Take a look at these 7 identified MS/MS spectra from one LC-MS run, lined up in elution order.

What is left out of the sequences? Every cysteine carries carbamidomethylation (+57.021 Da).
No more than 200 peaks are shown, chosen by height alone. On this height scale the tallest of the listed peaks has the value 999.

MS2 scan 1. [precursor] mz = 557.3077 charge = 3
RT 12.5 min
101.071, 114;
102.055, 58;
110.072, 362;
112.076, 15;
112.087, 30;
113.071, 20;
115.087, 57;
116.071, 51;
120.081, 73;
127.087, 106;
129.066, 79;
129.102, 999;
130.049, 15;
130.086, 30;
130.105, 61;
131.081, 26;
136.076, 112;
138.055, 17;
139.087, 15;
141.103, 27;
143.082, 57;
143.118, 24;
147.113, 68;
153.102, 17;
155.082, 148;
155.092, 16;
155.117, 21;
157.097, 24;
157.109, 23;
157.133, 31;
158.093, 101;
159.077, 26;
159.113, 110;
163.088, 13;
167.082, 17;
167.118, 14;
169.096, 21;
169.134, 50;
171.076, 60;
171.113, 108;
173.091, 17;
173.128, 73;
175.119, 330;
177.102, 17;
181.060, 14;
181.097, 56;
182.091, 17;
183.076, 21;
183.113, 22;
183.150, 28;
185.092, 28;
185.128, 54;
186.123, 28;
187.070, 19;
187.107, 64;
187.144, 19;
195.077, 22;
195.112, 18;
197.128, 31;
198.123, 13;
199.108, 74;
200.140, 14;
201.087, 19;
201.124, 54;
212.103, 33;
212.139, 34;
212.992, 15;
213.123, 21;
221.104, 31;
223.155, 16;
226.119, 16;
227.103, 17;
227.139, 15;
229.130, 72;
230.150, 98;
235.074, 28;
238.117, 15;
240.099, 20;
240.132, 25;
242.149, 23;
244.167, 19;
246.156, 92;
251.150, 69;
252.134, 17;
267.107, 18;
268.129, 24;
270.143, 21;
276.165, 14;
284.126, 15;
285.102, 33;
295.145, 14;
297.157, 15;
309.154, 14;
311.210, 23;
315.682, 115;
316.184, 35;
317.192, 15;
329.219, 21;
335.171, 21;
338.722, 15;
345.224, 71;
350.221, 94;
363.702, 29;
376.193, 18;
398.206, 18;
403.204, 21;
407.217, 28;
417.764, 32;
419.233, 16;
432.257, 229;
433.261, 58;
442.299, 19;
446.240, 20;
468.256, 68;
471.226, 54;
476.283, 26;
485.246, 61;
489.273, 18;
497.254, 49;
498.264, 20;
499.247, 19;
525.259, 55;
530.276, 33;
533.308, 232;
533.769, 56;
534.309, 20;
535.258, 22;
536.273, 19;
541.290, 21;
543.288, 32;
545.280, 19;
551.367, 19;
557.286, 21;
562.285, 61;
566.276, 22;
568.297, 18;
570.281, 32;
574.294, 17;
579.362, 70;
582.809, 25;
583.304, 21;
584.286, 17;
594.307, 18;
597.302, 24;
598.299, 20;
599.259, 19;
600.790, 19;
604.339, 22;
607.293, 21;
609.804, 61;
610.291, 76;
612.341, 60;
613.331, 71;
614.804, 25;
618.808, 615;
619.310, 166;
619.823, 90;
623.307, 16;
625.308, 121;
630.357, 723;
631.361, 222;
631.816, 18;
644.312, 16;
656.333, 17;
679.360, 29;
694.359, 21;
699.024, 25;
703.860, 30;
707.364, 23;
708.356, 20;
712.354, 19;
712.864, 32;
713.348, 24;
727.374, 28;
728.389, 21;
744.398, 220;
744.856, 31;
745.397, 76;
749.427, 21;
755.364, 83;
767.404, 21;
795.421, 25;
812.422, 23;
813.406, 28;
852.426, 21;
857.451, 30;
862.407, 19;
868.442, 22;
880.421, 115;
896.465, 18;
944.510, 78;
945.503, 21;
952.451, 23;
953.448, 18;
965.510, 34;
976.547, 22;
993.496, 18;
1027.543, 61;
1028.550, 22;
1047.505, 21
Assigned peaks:
175.12 y1 +R
246.16 y2 +A
345.22 y3 +V
432.26 y4 +S
533.31 y5 +T
630.36 y6 +P
315.68 y6^2+
744.40 y7 +N
944.51 y9 +SL
614.80 y11^2+ +HM(ox)
230.15 b2 +TK
329.22 b3 +V
442.30 b4 +L
579.36 b5 +H
363.70 b6^2+ +M(ox)
407.22 b7^2+ +S
157.11 y1-18
158.09 y1-17
229.13 y2-17
612.34 y6-18
613.33 y6-17
727.37 y7-17
582.81 y11-64^2+
212.14 b2-18
213.12 b2-17
311.21 b3-18
749.43 b7-64
795.42 b7-18
551.37 a5
350.22 int. VLH
497.25 int. VLHM(ox)
110.07 Imm-H
112.09 Imm-R-17
316.18 y6^2+ 13C
433.26 y4 13C
534.31 y5 13C
631.36 y6 13C
745.40 y7 13C
Leading candidate: TKVLHM(ox)SLNPTSVAR
Confidence in the match: confident, 98%
Mods: oxidation on M6 | Monoisotopic mass: 1668.8981 Da | Precursor error: +1.9 ppm | Cleavages seen: 13 of 14 | Taxon: Homo sapiens

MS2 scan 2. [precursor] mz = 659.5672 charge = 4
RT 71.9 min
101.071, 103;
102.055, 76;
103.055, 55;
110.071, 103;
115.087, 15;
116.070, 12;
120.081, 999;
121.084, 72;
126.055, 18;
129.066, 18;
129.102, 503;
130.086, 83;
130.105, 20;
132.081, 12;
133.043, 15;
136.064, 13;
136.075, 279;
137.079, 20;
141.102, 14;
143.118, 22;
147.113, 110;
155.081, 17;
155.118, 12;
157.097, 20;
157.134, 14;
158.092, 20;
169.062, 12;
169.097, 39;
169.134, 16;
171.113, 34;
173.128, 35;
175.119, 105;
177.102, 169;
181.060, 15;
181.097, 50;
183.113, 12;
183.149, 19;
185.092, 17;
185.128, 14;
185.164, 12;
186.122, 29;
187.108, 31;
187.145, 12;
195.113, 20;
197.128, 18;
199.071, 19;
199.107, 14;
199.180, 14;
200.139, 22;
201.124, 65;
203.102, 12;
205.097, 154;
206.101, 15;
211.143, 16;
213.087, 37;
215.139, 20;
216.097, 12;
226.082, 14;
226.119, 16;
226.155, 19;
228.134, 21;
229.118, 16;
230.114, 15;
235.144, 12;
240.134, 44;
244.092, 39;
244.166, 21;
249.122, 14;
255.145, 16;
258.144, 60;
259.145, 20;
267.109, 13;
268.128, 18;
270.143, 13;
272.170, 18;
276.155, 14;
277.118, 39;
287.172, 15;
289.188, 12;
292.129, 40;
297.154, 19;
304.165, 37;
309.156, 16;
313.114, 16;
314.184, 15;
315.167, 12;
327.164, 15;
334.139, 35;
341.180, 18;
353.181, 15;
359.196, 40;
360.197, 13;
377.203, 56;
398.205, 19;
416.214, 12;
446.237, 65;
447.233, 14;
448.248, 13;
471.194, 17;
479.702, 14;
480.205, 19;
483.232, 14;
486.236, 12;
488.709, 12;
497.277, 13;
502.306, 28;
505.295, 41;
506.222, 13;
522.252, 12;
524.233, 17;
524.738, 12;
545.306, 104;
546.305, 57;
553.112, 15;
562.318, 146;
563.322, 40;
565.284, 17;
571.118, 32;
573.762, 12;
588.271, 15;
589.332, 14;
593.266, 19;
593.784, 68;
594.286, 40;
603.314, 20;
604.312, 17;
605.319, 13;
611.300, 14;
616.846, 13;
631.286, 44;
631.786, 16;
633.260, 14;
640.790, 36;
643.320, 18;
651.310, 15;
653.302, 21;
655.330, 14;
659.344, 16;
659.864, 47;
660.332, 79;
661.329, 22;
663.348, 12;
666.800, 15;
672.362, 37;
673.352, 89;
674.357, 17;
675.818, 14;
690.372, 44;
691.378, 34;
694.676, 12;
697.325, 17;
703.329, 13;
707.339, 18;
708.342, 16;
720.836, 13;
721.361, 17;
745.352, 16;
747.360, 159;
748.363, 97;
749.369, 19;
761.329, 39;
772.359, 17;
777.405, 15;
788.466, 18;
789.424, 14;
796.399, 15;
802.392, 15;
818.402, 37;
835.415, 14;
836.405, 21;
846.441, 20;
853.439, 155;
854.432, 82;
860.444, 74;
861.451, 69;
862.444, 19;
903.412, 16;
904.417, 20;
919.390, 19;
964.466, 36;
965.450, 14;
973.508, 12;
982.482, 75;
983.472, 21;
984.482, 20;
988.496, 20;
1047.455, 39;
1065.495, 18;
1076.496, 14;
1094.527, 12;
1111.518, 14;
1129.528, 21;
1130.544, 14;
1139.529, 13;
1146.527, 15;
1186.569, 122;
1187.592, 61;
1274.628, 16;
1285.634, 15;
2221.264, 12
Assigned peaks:
147.11 y1 +K
276.16 y2 +E
377.20 y3 +T
505.30 y4 +K
562.32 y5 +G
690.37 y6 +Q
853.44 y7 +Y
982.48 y8 +E
565.28 y9^2+ +F
1186.57 y10 +G
593.78 y10^2+
1285.63 y11 +V
643.32 y11^2+
205.10 b2 +FG
304.17 b3 +V
675.82 b12^2+
129.10 y1-18
130.09 y1-17
258.14 y2-18
359.20 y3-18
672.36 y6-18
673.35 y6-17
835.42 y7-18
836.41 y7-17
964.47 y8-18
965.45 y8-17
483.23 y8-17^2+
1047.46 b9-17
524.23 b9-17^2+
631.29 b11-18^2+
666.80 b12-18^2+
177.10 a2
143.12 int. AV-28
157.10 int. GV
171.11 int. AV
186.12 int. GK
200.14 int. VQ-28
216.10 int. QS
228.13 int. VQ
244.09 int. DQ
249.12 int. FE-28
277.12 int. FE
287.17 int. GKT
292.13 int. YQ
314.18 int. QGK
315.17 int. SAVG
334.14 int. GFE
416.21 int. GKTE
101.07 Imm-Q
102.06 Imm-E
120.08 Imm-F
136.08 Imm-Y
121.08 Imm-F 13C
130.11 y1-18 13C
137.08 Imm-Y 13C
206.10 b2 13C
259.15 y2-18 13C
360.20 y3-18 13C
524.74 b9-17^2+ 13C
563.32 y5 13C
594.29 y10^2+ 13C
631.79 b11-18^2+ 13C
674.36 y6-17 13C
691.38 y6 13C
Leading candidate: FGVQM(ox)DRVDQSAVGFEYQGKTEK
Confidence in the match: confident, 99%
Mods: oxidation on M5 | Monoisotopic mass: 2634.2384 Da | Precursor error: +0.5 ppm | Cleavages seen: 13 of 22 | Taxon: Homo sapiens

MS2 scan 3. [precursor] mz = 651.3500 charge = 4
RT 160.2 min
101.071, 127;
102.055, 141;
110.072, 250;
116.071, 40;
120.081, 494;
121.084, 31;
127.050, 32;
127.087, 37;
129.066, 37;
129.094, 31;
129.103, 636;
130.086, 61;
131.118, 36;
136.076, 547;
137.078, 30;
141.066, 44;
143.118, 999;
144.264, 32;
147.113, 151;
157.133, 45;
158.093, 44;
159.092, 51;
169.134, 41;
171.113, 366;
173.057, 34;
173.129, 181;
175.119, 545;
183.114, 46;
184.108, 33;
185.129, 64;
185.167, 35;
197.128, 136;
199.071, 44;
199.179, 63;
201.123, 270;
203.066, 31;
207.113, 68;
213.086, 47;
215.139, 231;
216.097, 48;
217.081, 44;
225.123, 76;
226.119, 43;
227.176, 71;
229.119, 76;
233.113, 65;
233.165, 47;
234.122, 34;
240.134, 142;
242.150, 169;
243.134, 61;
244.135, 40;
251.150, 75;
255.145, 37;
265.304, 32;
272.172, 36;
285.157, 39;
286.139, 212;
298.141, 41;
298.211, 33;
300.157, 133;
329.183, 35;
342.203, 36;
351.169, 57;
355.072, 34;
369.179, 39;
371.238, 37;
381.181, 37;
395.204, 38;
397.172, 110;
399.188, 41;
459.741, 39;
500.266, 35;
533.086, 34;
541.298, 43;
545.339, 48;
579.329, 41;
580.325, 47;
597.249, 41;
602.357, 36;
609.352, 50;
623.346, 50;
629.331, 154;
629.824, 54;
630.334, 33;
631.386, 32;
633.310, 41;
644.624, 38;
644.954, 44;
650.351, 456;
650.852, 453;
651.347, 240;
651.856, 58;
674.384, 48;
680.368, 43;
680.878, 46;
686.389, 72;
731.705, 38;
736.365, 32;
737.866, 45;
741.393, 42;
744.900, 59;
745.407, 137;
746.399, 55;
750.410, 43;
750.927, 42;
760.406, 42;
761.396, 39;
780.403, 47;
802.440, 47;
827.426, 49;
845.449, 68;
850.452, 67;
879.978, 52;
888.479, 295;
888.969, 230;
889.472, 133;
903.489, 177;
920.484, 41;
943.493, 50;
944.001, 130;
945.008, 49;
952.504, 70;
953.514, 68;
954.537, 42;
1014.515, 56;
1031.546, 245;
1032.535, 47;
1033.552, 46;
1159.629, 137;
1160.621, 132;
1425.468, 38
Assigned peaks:
175.12 y1 +R
545.34 y4 +EIK
674.38 y5 +E
802.44 y6 +Q
903.49 y7 +T
1031.55 y8 +Q
580.33 y9^2+ +K
744.90 y12^2+ +ESI
888.48 y15^2+ +SSI
952.50 y16^2+ +Q
171.11 b2 +GI
300.16 b3 +E
158.09 y1-17
329.18 y5-17^2+
1014.52 y8-17
943.49 y16-18^2+
944.00 y16-17^2+
143.12 a2
286.14 int. LGD
101.07 Imm-Q
102.06 Imm-E
745.41 y12^2+ 13C
Leading candidate: GIELGDIQSSIESIKQTQEEIKR at M+1
Confidence in the match: fairly confident, 90%
Mods: none | Monoisotopic mass: 2600.3657 Da | Cleavages seen: 12 of 22 | Taxon: Homo sapiens

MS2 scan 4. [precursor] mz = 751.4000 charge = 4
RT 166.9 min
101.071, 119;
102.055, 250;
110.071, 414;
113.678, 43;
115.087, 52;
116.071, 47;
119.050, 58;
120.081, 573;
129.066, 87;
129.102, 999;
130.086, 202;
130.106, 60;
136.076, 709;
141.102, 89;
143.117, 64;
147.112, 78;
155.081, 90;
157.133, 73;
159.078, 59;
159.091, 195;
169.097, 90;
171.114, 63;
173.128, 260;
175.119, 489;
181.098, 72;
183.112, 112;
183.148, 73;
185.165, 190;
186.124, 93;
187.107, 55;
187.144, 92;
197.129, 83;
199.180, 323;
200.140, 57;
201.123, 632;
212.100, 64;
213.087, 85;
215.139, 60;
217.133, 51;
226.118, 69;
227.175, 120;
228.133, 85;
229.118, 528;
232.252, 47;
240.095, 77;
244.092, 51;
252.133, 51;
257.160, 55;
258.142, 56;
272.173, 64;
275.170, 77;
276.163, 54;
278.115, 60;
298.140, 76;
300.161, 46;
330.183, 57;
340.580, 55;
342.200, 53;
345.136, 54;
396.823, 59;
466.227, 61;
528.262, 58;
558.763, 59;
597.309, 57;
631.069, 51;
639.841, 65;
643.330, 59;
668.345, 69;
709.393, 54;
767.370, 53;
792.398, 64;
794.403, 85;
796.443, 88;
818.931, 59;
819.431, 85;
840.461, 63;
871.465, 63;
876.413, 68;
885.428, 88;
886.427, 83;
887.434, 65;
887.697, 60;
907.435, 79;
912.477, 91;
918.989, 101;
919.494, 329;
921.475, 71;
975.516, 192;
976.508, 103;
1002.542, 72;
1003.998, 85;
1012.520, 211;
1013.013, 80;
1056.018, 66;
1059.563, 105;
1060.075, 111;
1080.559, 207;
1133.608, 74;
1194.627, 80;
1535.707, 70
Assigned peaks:
147.11 y1 +K
275.17 y3 +GA
597.31 y6 +QGH
668.35 y7 +A
796.44 y8 +K
1080.56 y10 +HF
818.93 y15^2+
918.99 y17^2+ +SI
975.52 y18^2+ +I
1059.56 y20^2+ +PA
229.12 b2 +VE
342.20 b3 +L
643.33 b6 +SDV
885.43 b8 +QN
129.10 y1-18
130.09 y1-17
200.14 y2-18
257.16 y3-18
258.14 y3-17
1002.54 y19-17^2+
1194.63 b22-18^2+
201.12 a2
345.14 int. TEN
101.07 Imm-Q
102.06 Imm-E
110.07 Imm-H
120.08 Imm-F
130.11 y1-18 13C
819.43 y15^2+ 13C
886.43 b8 13C
887.43 b8 13C2
1060.08 y20^2+ 13C
Leading candidate: VELSDVQNPAISITENVLHFKAQGHGAK
Confidence in the match: fairly confident, 90%
Mods: none | Monoisotopic mass: 3001.5621 Da | Precursor error: +2.9 ppm | Cleavages seen: 13 of 27 | Taxon: Homo sapiens

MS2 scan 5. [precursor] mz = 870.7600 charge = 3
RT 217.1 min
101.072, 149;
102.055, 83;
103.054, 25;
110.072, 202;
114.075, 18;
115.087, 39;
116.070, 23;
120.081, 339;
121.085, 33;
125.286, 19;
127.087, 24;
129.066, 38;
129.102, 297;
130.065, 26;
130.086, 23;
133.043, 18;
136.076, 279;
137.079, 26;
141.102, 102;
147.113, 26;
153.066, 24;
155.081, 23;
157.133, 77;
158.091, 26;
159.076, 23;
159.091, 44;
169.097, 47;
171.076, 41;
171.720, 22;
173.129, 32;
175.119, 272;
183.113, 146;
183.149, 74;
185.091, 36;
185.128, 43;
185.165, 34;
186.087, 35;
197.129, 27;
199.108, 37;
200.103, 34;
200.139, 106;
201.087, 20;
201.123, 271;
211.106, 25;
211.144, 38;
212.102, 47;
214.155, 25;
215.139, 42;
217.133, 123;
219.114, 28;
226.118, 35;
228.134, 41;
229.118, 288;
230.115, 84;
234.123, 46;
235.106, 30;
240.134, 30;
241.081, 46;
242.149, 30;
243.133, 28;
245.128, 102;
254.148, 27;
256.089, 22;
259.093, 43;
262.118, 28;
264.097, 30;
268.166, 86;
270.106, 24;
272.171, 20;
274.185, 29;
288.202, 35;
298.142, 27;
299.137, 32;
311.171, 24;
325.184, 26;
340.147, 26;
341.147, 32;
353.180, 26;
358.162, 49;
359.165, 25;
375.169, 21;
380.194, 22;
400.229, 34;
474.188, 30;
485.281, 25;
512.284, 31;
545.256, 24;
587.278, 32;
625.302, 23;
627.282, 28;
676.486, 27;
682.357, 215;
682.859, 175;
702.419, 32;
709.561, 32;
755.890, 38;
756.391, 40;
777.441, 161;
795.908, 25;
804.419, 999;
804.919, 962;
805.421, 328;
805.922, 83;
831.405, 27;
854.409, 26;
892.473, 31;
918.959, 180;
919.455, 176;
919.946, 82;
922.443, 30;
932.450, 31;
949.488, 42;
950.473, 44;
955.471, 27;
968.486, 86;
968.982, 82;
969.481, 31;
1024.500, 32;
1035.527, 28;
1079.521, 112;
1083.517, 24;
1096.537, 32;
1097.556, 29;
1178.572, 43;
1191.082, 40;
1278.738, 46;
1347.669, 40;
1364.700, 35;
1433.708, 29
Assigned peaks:
175.12 y1 +R
777.44 y6
892.47 y7 +D
949.49 y8 +G
1096.54 y9 +F
682.36 y12^2+ +PAV
755.89 y13^2+ +F
804.42 y14^2+ +P
918.96 y17^2+ +GGD
968.49 y18^2+ +V
1191.08 y22^2+
229.12 b2 +VE
358.16 b3 +E
158.09 y1-17
932.45 y8-17
1079.52 y9-17
795.91 y14-17^2+
211.11 b2-18
340.15 b3-18
201.12 a2
141.10 int. PA-28
169.10 int. PA
200.14 int. QV-28
212.10 int. TQ-18
217.13 int. PF-28
228.13 int. QV
230.12 int. TQ
241.08 int. EE-18
245.13 int. PF
259.09 int. EE
268.17 int. PAV
512.28 int. PFPAV
101.07 Imm-Q
102.06 Imm-E
120.08 Imm-F
121.09 Imm-F 13C
359.17 b3 13C
682.86 y12^2+ 13C
756.39 y13^2+ 13C
804.92 y14^2+ 13C
805.42 y14^2+ 13C2
805.92 y14^2+ 13C3
919.46 y17^2+ 13C
968.98 y18^2+ 13C
969.48 y18^2+ 13C2
Leading candidate: VEESTQVGGDPFPAVFGDFLGRER at M+1
Confidence in the match: fairly confident, 90%
Mods: none | Monoisotopic mass: 2608.2558 Da | Cleavages seen: 12 of 23 | Taxon: Homo sapiens

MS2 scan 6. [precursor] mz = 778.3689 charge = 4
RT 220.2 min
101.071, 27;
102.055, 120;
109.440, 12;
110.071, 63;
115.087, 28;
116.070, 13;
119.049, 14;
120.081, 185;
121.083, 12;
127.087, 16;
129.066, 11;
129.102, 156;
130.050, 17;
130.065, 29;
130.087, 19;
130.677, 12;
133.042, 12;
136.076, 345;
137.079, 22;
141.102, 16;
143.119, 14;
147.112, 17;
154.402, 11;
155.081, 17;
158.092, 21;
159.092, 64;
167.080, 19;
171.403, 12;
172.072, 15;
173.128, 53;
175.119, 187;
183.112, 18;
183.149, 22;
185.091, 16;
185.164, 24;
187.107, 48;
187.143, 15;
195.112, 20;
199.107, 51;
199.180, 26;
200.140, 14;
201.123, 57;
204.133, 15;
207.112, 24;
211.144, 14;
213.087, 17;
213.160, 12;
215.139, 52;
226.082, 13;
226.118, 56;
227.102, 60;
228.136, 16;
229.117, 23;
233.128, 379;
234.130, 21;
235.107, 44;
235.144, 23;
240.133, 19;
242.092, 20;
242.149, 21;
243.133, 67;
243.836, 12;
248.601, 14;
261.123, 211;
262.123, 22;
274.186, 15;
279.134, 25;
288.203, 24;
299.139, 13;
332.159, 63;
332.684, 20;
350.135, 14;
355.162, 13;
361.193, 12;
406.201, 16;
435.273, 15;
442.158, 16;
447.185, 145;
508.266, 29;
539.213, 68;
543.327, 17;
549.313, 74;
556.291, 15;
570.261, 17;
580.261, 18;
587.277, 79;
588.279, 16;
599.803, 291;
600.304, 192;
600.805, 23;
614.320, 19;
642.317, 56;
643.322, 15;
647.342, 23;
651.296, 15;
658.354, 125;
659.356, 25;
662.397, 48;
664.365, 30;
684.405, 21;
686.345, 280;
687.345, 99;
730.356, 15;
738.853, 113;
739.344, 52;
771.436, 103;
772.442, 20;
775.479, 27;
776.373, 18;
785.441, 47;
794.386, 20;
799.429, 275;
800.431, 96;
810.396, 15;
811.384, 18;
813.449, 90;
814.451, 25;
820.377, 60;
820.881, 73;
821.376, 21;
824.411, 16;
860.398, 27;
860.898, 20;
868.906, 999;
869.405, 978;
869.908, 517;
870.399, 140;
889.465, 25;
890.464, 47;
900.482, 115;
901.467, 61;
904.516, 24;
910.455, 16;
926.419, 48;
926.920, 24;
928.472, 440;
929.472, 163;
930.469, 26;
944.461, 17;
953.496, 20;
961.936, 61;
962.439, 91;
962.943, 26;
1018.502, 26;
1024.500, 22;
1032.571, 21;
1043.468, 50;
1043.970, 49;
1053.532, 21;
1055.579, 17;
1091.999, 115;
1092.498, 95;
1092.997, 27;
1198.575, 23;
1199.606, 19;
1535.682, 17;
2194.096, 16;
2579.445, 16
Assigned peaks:
175.12 y1 +R
361.19 y2 +W
508.27 y3 +F
664.37 y4 +R
332.68 y4^2+
599.80 y8^2+
738.85 y10^2+ +YD
820.38 y11^2+ +Y
868.91 y12^2+ +P
926.42 y13^2+ +D
961.94 y14^2+ +A
1043.47 y15^2+ +Y
1092.00 y16^2+ +P
587.28 b5
686.35 b6 +V
799.43 b7 +L
928.47 b8 +E
158.09 y1-17
647.34 y4-17
889.47 y6-17
1018.50 y7-17
860.40 y12-17^2+
235.11 b4-17^2+
910.46 b8-18
187.11 a2
658.35 a6
771.44 a7
900.48 a8
173.13 int. TV-28
183.11 int. TV-18
185.09 int. DP-28
185.16 int. VL-28
199.11 int. EP-28
201.12 int. TV
213.09 int. DP
213.16 int. VL
215.14 int. LE-28
227.10 int. EP
233.13 int. PY-28
243.13 int. LE
261.12 int. PY
332.16 int. PYA
350.14 int. YAD
442.16 int. YYD
447.19 int. PYAD
539.21 int. DPYY
102.06 Imm-E
120.08 Imm-F
136.08 Imm-Y
159.09 Imm-W
121.08 Imm-F 13C
137.08 Imm-Y 13C
234.13 int. PY-28 13C
262.12 int. PY 13C
588.28 b5 13C
600.30 y8^2+ 13C
600.81 y8^2+ 13C2
659.36 a6 13C
687.35 b6 13C
772.44 a7 13C
800.43 b7 13C
820.88 y11^2+ 13C
821.38 y11^2+ 13C2
860.90 y12-17^2+ 13C
869.41 y12^2+ 13C
869.91 y12^2+ 13C2
926.92 y13^2+ 13C
929.47 b8 13C
930.47 b8 13C2
962.44 y14^2+ 13C
962.94 y14^2+ 13C2
1043.97 y15^2+ 13C
1092.50 y16^2+ 13C
1093.00 y16^2+ 13C2
Leading candidate: DVRDTVLEPYADPYYDYEIERFWR
Confidence in the match: confident, 99%
Mods: none | Monoisotopic mass: 3109.4458 Da | Precursor error: +0.2 ppm | Cleavages seen: 15 of 23 | Taxon: Homo sapiens

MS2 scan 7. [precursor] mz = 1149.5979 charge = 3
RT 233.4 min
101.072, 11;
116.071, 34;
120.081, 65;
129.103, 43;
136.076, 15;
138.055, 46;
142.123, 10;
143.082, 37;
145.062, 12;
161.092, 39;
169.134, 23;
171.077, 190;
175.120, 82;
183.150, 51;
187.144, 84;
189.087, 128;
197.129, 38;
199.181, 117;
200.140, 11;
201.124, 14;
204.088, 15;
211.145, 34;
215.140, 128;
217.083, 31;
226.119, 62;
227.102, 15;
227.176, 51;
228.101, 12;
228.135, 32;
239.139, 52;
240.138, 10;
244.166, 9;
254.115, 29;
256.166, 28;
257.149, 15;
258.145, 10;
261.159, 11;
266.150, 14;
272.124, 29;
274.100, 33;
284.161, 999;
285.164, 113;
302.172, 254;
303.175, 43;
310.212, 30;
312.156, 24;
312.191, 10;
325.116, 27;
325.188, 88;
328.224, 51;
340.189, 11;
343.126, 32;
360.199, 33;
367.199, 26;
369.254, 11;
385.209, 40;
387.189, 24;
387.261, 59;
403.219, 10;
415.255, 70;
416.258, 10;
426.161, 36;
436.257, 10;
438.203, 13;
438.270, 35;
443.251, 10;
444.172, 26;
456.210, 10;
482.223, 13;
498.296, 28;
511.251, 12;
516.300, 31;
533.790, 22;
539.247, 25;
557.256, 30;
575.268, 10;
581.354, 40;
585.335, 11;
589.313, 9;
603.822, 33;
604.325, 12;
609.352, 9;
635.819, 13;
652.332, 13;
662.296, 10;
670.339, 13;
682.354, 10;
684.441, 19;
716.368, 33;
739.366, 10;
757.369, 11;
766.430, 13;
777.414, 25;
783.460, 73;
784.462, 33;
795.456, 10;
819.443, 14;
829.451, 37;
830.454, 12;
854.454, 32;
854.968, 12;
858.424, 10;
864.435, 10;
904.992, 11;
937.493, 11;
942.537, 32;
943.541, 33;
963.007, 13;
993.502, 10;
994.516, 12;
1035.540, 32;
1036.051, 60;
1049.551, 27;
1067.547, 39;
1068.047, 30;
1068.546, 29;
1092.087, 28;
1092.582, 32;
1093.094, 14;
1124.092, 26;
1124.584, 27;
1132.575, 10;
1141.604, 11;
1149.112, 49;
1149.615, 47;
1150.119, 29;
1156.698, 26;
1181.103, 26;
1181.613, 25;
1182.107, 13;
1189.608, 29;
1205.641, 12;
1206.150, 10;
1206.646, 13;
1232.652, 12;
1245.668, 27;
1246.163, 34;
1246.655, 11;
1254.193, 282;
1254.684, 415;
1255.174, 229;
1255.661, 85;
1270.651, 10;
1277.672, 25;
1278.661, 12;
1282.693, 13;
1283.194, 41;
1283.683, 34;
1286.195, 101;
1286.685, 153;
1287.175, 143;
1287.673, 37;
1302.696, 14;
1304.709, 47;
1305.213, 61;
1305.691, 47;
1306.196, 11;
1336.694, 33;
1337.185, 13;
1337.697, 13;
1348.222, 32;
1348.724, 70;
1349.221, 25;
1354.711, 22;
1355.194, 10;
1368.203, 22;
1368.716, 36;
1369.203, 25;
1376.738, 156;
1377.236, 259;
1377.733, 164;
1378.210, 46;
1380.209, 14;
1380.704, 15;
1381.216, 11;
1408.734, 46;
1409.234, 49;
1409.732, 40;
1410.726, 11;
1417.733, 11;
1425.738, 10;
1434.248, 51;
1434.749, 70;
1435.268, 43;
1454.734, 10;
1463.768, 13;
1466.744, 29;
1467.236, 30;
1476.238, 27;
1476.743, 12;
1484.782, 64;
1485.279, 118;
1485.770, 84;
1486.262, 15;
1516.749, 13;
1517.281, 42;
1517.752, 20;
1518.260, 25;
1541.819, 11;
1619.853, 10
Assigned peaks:
175.12 y1 +R
783.46 y7
533.79 y10^2+ +GPE
1270.65 y12 +GM(ox)
635.82 y12^2+
777.41 y15^2+ +GLL
1067.55 y20^2+
1124.09 y21^2+ +L
1181.10 y22^2+ +N
1286.20 y24^2+ +PI
1336.69 y25^2+ +T
1380.21 y26^2+ +S
1408.73 y27^2+ +G
1516.75 y29^2+ +TD
189.09 b2 +ST
302.17 b3 +L
415.26 b4 +I
516.30 b5 +T
581.35 y5-17
766.43 y7-17
1049.55 y10-17
1149.62 y11-64
603.82 y12-64^2+
1092.09 y21-64^2+
1149.11 y22-64^2+
1277.67 y24-17^2+
1304.71 y25-64^2+
1348.22 y26-64^2+
1376.74 y27-64^2+
171.08 b2-18
284.16 b3-18
498.30 b5-18
670.34 b7-18
757.37 b8-18
858.42 b9-18
161.09 a2
387.26 a4
145.06 int. GS
183.15 int. PI-28
187.14 int. TL-28
197.13 int. TL-18
199.18 int. LI-28
200.14 int. IN-28
211.15 int. PI
215.14 int. TL
217.08 int. TD
226.12 int. QP
227.10 int. PE
227.18 int. LI
228.14 int. IN
261.16 int. LF
310.21 int. TLI-18
312.19 int. TPI
325.19 int. PIN
328.22 int. TLI
387.19 int. ITDG
438.27 int. PINL
443.25 int. LITD
101.07 Imm-Q
120.08 Imm-F
285.16 b3-18 13C
303.18 b3 13C
416.26 b4 13C
604.33 y12-64^2+ 13C
784.46 y7 13C
1068.05 y20^2+ 13C
1068.55 y20^2+ 13C2
1092.58 y21-64^2+ 13C
1093.09 y21-64^2+ 13C2
1124.58 y21^2+ 13C
1181.61 y22^2+ 13C
1182.11 y22^2+ 13C2
1305.21 y25-64^2+ 13C
1337.19 y25^2+ 13C
1337.70 y25^2+ 13C2
1348.72 y26-64^2+ 13C
1349.22 y26-64^2+ 13C2
1377.24 y27-64^2+ 13C
1377.73 y27-64^2+ 13C2
1380.70 y26^2+ 13C
1381.22 y26^2+ 13C2
1409.23 y27^2+ 13C
1409.73 y27^2+ 13C2
Leading candidate: STLITDGSTPINLFNTAFGLLGM(ox)GPEGQPLGRR
Confidence in the match: confident, 99%
Mods: oxidation on M23 | Monoisotopic mass: 3445.7664 Da | Precursor error: +1.6 ppm | Cleavages seen: 16 of 32 | Taxon: Homo sapiens

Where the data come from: Source organism: Homo sapiens. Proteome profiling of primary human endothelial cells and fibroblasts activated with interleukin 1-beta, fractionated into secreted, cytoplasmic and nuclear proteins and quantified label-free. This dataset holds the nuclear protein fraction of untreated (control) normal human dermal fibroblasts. The sample: material: primary fibroblasts; treatment: untreated control; extract: nuclear protein fraction; method: LC-MS/MS Q Exactive, data-dependent, label-free. The digesting enzyme was trypsin. The fragmentation method was HCD.